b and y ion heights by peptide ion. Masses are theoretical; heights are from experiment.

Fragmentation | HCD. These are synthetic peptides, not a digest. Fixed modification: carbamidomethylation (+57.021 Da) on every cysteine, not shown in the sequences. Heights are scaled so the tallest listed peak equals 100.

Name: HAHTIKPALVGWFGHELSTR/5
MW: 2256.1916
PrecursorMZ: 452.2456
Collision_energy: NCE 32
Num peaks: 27
173.585 7 b_3++
175.119 18 y_1
209.103 48 b_2
224.109 2 b_4++
276.167 7 y_2
280.651 2 b_5++
323.859 6 b_9+++
344.698 2 b_6++
346.162 14 b_3
363.199 29 y_3
371.696 78 y_6++
400.206 49 y_7++
428.743 21 b_8++
447.210 13 b_4
473.741 100 y_8++
476.283 62 y_4
485.285 65 b_9++
560.294 26 b_5
566.780 22 y_9++
595.291 91 y_10++
605.325 84 y_5
644.825 15 y_11++
688.389 8 b_6
742.384 34 y_6
799.406 91 y_7
946.474 53 y_8
1189.575 2 y_10

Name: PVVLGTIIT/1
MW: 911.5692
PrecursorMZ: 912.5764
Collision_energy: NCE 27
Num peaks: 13
197.128 25 b_2
233.150 3 y_2
296.197 87 b_3
346.234 1 y_3
409.281 57 b_4
447.281 1 y_4
466.302 54 b_5
504.303 2 y_5
567.350 98 b_6
617.387 22 y_6
680.434 100 b_7
716.455 6 y_7
793.518 66 b_8

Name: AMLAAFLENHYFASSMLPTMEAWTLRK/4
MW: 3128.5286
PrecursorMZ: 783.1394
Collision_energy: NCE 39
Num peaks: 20
147.113 6 y_1
203.085 78 b_2
303.214 5 y_2
316.169 37 b_3
387.206 9 b_4
416.298 5 y_3
458.243 2 b_5
517.346 14 y_4
517.776 5 y_8++
568.300 7 y_9++
616.826 32 y_10++
673.368 3 y_11++
703.425 22 y_5
774.462 30 y_6
903.505 25 y_7
1034.545 22 y_8
1135.593 19 y_9
1178.544 3 b_21++
1232.646 100 y_10
1345.730 6 y_11

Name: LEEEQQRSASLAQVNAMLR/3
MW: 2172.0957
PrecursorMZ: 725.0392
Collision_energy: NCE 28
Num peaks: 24
175.119 25 y_1
243.134 50 b_2
372.177 6 b_3
419.243 9 y_3
490.281 6 y_4
579.773 27 b_10++
604.324 82 y_5
636.315 6 b_11++
703.392 77 y_6
708.891 9 y_13++
772.920 10 y_14++
831.451 100 y_7
836.949 20 y_15++
901.471 35 y_16++
902.488 89 y_8
913.437 10 b_7
965.992 92 y_17++
1015.572 7 y_9
1030.513 9 y_18++
1071.506 18 b_9
1102.604 20 y_10
1158.539 33 b_10
1271.623 11 b_11
1342.660 10 b_12

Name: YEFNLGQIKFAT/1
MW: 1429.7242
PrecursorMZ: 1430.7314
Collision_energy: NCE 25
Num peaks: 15
466.266 15 y_4
554.225 4 b_4
579.350 11 y_5
667.309 8 b_5
707.409 7 y_6
724.330 3 b_6
764.430 22 y_7
852.389 22 b_7
877.514 8 y_8
965.473 55 b_8
991.557 7 y_9
1093.568 27 b_9
1138.625 18 y_10
1240.636 83 b_10
1311.673 100 b_11

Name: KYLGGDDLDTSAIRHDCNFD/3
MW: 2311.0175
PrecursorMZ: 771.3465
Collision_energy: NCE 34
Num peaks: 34
134.045 15 y_1
281.113 77 y_2
292.166 100 b_2
395.156 14 y_3
405.250 76 b_3
462.271 12 b_4
489.232 5 b_9++
519.293 6 b_5
539.756 7 b_10++
617.767 4 y_10++
634.320 26 b_6
668.291 27 y_11++
725.804 9 y_12++
749.346 75 b_7
753.383 20 b_14++
782.346 19 y_13++
807.273 23 y_6
821.913 13 b_15++
839.860 12 y_14++
862.430 25 b_8
879.426 29 b_16++
925.884 11 y_16++
954.395 48 y_17++
959.442 16 b_17++
963.374 48 y_7
977.457 45 b_9
1010.937 35 y_18++
1016.463 30 b_18++
1076.458 28 y_8
1078.505 8 b_10
1092.469 9 y_19++
1147.495 29 y_9
1234.527 26 y_10
1335.575 12 y_11

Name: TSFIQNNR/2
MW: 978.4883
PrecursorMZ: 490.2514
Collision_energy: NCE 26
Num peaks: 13
175.119 10 y_1
189.087 40 b_2
289.162 6 y_2
322.677 9 y_5++
336.155 24 b_3
396.212 41 y_6++
403.205 30 y_3
439.728 9 y_7++
449.239 11 b_4
531.263 100 y_4
644.347 79 y_5
791.416 58 y_6
878.448 7 y_7

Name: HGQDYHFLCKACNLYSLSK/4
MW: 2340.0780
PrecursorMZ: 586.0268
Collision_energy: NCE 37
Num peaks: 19
147.113 64 y_1
195.088 41 b_2
234.145 83 y_2
369.651 100 b_6++
434.261 51 y_4
438.173 95 b_4
443.186 49 b_7++
499.728 16 b_8++
506.552 11 b_12+++
579.743 26 b_9++
597.324 40 y_5
601.237 72 b_5
672.326 11 y_11++
679.309 20 b_11++
710.408 12 y_6
738.295 45 b_6
802.402 12 y_13++
824.451 10 y_7
998.448 10 b_8

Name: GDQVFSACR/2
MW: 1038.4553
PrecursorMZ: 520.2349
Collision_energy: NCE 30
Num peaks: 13
173.056 11 b_2
175.119 8 y_1
301.114 35 b_3
320.647 2 y_5++
335.150 4 y_2
400.183 8 b_4
406.187 10 y_3
493.219 39 y_4
547.251 1 b_5
640.287 100 y_5
705.320 1 b_7
739.356 31 y_6
867.414 3 y_7

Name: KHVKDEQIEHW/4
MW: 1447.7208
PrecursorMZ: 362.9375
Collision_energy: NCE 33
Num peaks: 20
133.584 5 b_2++
183.118 1 b_3++
203.455 1 b_5+++
205.097 30 y_1
246.470 3 b_6+++
247.166 2 b_4++
266.161 30 b_2
292.645 6 y_4++
304.679 12 b_5++
342.156 100 y_2
365.230 42 b_3
369.201 29 b_6++
433.230 13 b_7++
471.199 64 y_3
493.325 3 b_4
542.757 1 y_8++
584.283 17 y_4
608.352 3 b_5
865.453 1 b_7
956.411 1 y_7

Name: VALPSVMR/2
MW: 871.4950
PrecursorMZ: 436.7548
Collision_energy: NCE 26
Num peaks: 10
171.113 44 b_2
175.119 5 y_1
284.197 6 b_3
295.160 30 y_5++
351.702 13 y_6++
405.228 3 y_3
492.260 9 y_4
589.313 100 y_5
702.397 19 y_6
773.434 15 y_7

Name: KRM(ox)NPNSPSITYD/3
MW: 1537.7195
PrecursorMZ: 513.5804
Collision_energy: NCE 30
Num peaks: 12
134.045 62 y_1
297.108 77 y_2
398.156 5 y_3
422.708 5 b_7++
471.235 5 b_8++
514.751 40 b_9++
571.293 53 b_10++
621.817 100 b_11++
695.325 6 y_6
703.348 14 b_12++
757.377 7 b_6
844.409 5 b_7